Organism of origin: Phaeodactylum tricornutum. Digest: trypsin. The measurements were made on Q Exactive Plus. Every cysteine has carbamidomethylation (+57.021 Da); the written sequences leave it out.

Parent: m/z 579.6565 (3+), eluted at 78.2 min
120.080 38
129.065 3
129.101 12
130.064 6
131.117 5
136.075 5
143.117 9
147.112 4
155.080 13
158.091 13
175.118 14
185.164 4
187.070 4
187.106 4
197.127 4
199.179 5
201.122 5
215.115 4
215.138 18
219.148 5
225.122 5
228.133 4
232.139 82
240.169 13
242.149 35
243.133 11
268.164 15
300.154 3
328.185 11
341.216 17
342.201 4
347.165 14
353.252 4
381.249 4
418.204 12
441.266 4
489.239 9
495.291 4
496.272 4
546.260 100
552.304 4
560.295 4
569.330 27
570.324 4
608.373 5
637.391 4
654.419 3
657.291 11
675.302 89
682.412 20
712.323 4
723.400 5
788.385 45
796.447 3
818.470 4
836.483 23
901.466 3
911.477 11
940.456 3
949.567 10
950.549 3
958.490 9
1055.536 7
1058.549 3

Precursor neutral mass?
Evaluating 3 × (m/z − 1.00728) gives 1735.948 Da.

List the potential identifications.
IQVLDLPGIIEGAADGR
Assignment confidence: 99%

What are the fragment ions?
129.065 = int GA | 155.080 = int PG | 158.091 = y1-NH3 | 175.118 = y1 | 187.070 = int EG | 215.115 = y2-NH3 | 215.138 = int IE-CO | 225.122 = b2-NH3 | 228.133 = int QV | 232.139 = y2 | 242.149 = b2 | 243.133 = int IE | 268.164 = int LPG | 300.154 = int IEG | 328.185 = int VLD | 341.216 = b3 | 342.201 = int LDL | 347.165 = y3 | 381.249 = int LPGI | 418.204 = y4 | 441.266 = int VLDL | 489.239 = y5 | 546.260 = y6 | 552.304 = b5-NH3 | 569.330 = b5 | 654.419 = a6 | 657.291 = y7-H2O | 675.302 = y7 | 682.412 = b6 | 788.385 = y8 | 818.470 = b8-H2O | 836.483 = b8 | 901.466 = y9 | 949.567 = b9 | 958.490 = y10 | 1055.536 = y11

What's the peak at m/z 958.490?
The ion y10 gives the peak at m/z 958.490; it corresponds to the last 10 residues (GIIEGAADGR), charge 1+.

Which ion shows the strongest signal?
The peak at m/z 546.260 comes from y6, that is, the last 6 residues (GAADGR), charge 1+.

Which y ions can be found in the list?
y1, y2, y3, y4, y5, y6, y7, y8, y9, y10 and y11.